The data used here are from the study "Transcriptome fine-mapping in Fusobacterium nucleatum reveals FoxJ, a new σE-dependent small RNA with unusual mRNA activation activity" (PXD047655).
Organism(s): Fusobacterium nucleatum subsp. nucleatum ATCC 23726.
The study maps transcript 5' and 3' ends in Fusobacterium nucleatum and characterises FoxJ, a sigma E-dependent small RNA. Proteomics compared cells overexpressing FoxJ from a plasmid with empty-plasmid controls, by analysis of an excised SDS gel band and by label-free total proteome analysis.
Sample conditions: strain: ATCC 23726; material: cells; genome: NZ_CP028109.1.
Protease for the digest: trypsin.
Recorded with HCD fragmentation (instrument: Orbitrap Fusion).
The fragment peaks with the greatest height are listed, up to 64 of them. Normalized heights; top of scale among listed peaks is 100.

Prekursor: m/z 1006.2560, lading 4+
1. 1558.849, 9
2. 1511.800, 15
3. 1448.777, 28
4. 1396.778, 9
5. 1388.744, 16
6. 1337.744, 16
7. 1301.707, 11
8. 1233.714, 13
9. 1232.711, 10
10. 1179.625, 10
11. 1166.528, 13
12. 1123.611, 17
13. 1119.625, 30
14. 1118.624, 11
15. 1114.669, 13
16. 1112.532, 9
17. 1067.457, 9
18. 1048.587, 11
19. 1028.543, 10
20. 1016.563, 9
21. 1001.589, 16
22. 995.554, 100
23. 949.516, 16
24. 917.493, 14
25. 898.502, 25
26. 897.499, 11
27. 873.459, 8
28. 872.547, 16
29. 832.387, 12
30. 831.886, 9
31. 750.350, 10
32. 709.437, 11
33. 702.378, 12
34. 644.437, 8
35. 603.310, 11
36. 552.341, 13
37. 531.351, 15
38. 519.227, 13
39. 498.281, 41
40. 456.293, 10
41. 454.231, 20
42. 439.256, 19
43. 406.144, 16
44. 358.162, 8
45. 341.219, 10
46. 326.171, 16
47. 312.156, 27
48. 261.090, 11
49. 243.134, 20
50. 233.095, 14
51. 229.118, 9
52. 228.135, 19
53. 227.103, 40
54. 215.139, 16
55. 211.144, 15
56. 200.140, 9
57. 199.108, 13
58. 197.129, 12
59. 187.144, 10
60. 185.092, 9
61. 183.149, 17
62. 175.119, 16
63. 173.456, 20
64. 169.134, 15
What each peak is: y(1) at 175.119, y(5) at 603.310, y(6) at 702.378, y(8) at 898.502, y(9) at 995.554, y(9)^2+ at 498.281, y(10) at 1123.611, y(13) at 1448.777, b(2) at 215.139, b(13)^2+ at 750.350, b(14)^2+ at 831.886, b(2)-18 at 197.129, a(2) at 187.144, int(PEV) at 326.171, int(IPEV) at 439.256, int(PEVQ) at 454.231, b(14)^2+ 13C at 832.387
Rank 1: TLGNC(cam)FVHIDNIDYIIEEDTPIPEVQPPVVGEIER picked at isotope +1 (85%)
Modifications: carbamidomethylation on C5; Elemental formula: C179H278N44O59S; Theoretical neutral mass: 4019.9826 Da; Share of listed intensity explained: 37%; Cleavages seen: 10 of 34; Stretches of unproven order: T1-L2, G3-D13, I15-I22, P23-V25, P28-V29, G31-E34